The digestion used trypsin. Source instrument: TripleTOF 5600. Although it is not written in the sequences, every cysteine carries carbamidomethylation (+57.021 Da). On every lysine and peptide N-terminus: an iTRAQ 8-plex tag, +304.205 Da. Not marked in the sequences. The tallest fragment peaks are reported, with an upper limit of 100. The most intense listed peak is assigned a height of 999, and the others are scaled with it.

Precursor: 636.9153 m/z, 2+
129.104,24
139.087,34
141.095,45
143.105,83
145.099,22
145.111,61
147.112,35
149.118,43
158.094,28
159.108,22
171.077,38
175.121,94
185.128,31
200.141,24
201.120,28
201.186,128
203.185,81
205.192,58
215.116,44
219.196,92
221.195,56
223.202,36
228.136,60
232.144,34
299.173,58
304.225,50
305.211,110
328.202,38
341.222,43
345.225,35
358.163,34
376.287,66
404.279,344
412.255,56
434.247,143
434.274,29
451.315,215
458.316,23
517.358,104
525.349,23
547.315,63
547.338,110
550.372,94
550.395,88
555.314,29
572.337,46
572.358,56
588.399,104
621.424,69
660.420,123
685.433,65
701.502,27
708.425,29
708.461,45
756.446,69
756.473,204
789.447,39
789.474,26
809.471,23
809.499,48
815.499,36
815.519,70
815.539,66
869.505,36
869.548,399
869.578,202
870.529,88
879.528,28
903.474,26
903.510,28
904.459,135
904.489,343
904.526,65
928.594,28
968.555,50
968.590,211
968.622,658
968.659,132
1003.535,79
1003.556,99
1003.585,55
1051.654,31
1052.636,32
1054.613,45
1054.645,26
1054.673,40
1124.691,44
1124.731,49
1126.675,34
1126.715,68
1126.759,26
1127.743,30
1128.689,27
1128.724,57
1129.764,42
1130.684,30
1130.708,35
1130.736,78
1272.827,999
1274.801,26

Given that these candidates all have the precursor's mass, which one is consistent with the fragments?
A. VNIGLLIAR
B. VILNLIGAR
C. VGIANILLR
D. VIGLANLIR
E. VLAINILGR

Best fit: E
The b and y ion matches total 3 for A, 5 for B, 3 for C, 5 for D and 12 for E.

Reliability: firm
Peak annotations: 175.12 y1 +R | 232.14 y2 +G | 345.23 y3 +L | 458.32 y4 +I | 572.36 y5 +N | 685.43 y6 +I | 756.47 y7 +A | 869.55 y8 +L | 404.28 b1 +V | 517.36 b2 +L | 588.40 b3 +A | 815.52 b5 +IN | 158.09 y1-NH3 | 215.12 y2-NH3 | 328.20 y3-NH3 | 376.29 a1 | 1272.83 p | 299.17 internal-AIN | 412.26 internal-LAIN | 305.21 cleaved tag
Likely interfering peptide: EILEDVVTSAVK (3+), giving 451.32 y1 | 547.34 b2 | 621.42 y3 | 660.42 b3 | 809.50 y5 | 904.49 b5 | 1003.56 b6